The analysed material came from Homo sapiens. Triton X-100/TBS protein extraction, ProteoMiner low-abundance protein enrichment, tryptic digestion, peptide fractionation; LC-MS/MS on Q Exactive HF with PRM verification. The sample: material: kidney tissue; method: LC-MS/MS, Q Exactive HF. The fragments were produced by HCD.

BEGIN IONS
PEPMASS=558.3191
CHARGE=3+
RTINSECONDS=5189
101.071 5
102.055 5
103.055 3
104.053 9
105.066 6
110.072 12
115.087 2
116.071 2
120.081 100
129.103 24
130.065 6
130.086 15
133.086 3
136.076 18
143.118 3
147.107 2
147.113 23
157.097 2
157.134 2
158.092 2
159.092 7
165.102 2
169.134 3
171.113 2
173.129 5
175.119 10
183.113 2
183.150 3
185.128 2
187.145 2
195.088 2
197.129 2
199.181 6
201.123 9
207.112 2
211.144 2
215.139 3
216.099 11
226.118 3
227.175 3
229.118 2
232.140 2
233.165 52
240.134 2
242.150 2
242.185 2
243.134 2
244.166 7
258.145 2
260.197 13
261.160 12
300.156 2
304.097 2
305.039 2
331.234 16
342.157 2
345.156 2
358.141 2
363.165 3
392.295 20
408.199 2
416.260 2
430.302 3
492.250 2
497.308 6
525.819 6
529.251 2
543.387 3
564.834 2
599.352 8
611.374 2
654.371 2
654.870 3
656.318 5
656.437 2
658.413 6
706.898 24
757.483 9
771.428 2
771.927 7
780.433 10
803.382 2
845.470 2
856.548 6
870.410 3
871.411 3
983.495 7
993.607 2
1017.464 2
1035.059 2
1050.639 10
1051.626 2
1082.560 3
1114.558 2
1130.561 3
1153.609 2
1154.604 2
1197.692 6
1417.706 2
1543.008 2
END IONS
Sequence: LFSQFGHVVDIVALK
Assignment confidence: 0.99
Modified residues: none
Chemical formula: C80H125N19O20
Precursor mass error: +0.4 ppm
Matched intensity: 67%
Bond coverage: 13 of 14
From protein: U2 small nuclear ribonucleoprotein B'' (SNRPB2, P08579)
Residues: 30-44
Organism: Homo sapiens
Precursor neutral mass: 1671.935 Da
Residues whose order the peaks leave open: S3-Q4
Annotation: imm F 120.08; a2 233.17; y1-H2O 129.10; y13 2+ 706.90; y1 147.11; y3 331.23; y1-NH3 130.09; y2 260.20; b2 261.16; imm H 110.07; internal-SQ 216.10; y10 1050.64; y14 2+ 780.43; internal-DI-CO 201.12; y7 757.48; y11 2+ 599.35; y14-NH3 2+ 771.93; y10 2+ 525.82; y9 2+ 497.31; y8 856.55; y11 1197.69; y6 658.41; imm Q 101.07; y5 543.39; y12-NH3 2+ 654.87; y4 430.30; internal-FSQ 363.17; internal-VA-CO 143.12; b10 1130.56; internal-DI 229.12; internal-GH 195.09; internal-FGH 342.16; y9 993.61; y14-H2O 2+ 771.43; internal-VA 171.11; internal-FSQ-H2O 345.16; internal-AL 185.13; internal-AL-CO 157.13; y12-H2O 2+ 654.37; y2-H2O 242.19